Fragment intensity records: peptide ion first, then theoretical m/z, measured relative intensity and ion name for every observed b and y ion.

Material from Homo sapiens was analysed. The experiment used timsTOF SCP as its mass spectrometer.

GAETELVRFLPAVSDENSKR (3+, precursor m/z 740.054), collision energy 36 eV
peak(258.108, 29.0) (b3)
peak(359.156, 22.1) (b4)
peak(418.199, 44.8) (y7 2+)
peak(428.730, 7.8) (b8 2+)
peak(467.733, 41.1) (y8 2+)
peak(488.199, 6.9) (b5)
peak(502.264, 28.0) (b9 2+)
peak(504.289, 33.3) (y4)
peak(551.778, 100.0) (y10 2+)
peak(558.806, 14.0) (b10 2+)
peak(601.283, 20.3) (b6)
peak(607.332, 47.4) (b11 2+)
peak(633.331, 17.8) (y5)
peak(642.851, 35.8) (b12 2+)
peak(748.358, 21.2) (y6)
peak(759.905, 34.0) (y13 2+)
peak(809.439, 22.4) (y14 2+)
peak(835.390, 33.0) (y7)
peak(856.452, 24.0) (b8)
peak(865.981, 43.3) (y15 2+)
peak(930.502, 26.8) (y16 2+)
peak(934.459, 22.1) (y8)
peak(981.026, 29.3) (y17 2+)
peak(1003.521, 11.5) (b9)
peak(1005.496, 24.9) (y9)
peak(1045.547, 23.7) (y18 2+)
peak(1102.549, 14.0) (y10)
peak(1116.605, 20.6) (b10)

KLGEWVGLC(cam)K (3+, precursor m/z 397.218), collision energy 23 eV
peak(420.228, 100.0) (y3)
peak(428.250, 75.4) (b4)
peak(477.249, 90.0) (y4)
peak(576.317, 25.5) (y5)
peak(614.330, 65.5) (b5)

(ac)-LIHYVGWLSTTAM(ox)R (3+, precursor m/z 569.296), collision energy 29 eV
peak(341.663, 57.4) (y6 2+)
peak(456.242, 32.1) (b7 2+)
peak(512.784, 46.8) (b8 2+)
peak(556.300, 100.0) (b9 2+)
peak(569.290, 36.3) (y10 2+)
peak(595.287, 52.7) (y5)
peak(668.377, 36.3) (b5)
peak(682.319, 18.1) (y6)
peak(795.403, 30.4) (y7)
peak(911.477, 16.0) (b7)
peak(1024.562, 21.5) (b8)

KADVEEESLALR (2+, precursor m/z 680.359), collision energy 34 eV
peak(315.166, 31.7) (b3)
peak(359.240, 100.0) (y3)
peak(414.235, 56.2) (b4)
peak(472.324, 4.9) (y4)
peak(543.277, 68.8) (b5)
peak(559.356, 38.4) (y5)
peak(672.320, 16.1) (b6)
peak(688.399, 37.5) (y6)
peak(817.441, 36.2) (y7)
peak(946.484, 40.2) (y8)
peak(1045.552, 51.8) (y9)
peak(1160.579, 18.3) (y10)
peak(1231.616, 24.1) (y11)

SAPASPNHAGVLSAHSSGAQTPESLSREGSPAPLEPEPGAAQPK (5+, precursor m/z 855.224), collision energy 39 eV
peak(334.690, 100.0) (y7 2+)
peak(447.738, 83.3) (y9 2+)
peak(514.298, 60.0) (y5)
peak(668.373, 70.0) (y7)
peak(894.468, 42.5) (y9)

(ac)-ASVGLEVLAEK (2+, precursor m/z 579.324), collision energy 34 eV
peak(300.155, 32.8) (b3)
peak(357.177, 67.9) (b4)
peak(470.261, 25.0) (b5)
peak(688.388, 100.0) (y6)
peak(698.372, 13.1) (b7)
peak(801.472, 40.9) (y7)
peak(858.493, 98.2) (y8)
peak(1044.594, 2.3) (y10)

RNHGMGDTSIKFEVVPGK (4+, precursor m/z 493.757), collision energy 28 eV
peak(301.187, 100.0) (y3)
peak(408.210, 87.4) (b3)
peak(499.324, 61.3) (y5)
peak(737.349, 86.5) (b13 2+)
peak(1069.484, 29.7) (b10)